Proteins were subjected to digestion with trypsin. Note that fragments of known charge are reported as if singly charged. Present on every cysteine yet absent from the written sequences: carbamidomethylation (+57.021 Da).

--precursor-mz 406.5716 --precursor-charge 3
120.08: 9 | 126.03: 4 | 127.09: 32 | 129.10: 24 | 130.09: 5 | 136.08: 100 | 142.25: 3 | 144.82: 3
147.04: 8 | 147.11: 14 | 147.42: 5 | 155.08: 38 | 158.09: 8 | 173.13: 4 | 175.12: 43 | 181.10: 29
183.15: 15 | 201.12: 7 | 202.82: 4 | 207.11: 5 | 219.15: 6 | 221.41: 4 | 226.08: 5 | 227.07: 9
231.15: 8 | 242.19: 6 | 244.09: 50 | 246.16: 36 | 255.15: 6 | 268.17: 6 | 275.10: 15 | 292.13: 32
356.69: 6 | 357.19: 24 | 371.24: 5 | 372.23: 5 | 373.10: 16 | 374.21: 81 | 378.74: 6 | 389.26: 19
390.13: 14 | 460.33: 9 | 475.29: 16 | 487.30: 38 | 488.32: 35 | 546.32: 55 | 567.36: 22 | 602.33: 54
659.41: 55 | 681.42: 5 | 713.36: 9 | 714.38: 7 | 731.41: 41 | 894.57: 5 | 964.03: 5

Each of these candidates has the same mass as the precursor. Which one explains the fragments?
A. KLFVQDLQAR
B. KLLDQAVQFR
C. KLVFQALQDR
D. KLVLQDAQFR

A; KLFVQDLQAR.

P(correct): 99%
Peak labels: 374.21 (y3), 602.33 (y5), 175.12 (y1), 731.41 (b6), 487.30 (y4), 246.16 (y2), 488.32 (b4), 357.19 (y3-17), 389.26 (b3), 120.08 (immonium F), 460.33 (a4), 713.36 (y6-17), 158.09 (y1-17), 714.38 (b6-17), 356.69 (y6-18^2), 242.19 (b2), 371.24 (b3-18), 372.23 (b3-17)